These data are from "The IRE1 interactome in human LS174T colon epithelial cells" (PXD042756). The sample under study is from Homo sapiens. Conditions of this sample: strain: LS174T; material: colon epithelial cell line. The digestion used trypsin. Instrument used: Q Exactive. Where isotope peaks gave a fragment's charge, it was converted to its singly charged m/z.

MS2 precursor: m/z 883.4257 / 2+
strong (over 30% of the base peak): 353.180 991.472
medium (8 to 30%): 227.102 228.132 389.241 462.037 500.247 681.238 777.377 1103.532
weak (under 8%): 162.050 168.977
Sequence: (-17.03)-QLQFFQDVSDWLEK (highly likely)
Mods: cyclisation to pyroglutamate on the N-terminus
Molecular formula: C83H116N18O25
Mass error: +0.5 ppm
Matched intensity: 73%
Cleavages seen: 5 of 13
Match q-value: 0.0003
Source protein: Serine/threonine-protein kinase/endoribonuclease IRE2 (ERN2, Q76MJ5)
Protein's organism: Homo sapiens
Ions assigned: 353.180 (b3) | 389.241 (y3) | 500.247 (b4) | 777.377 (y6) | 991.472 (y8)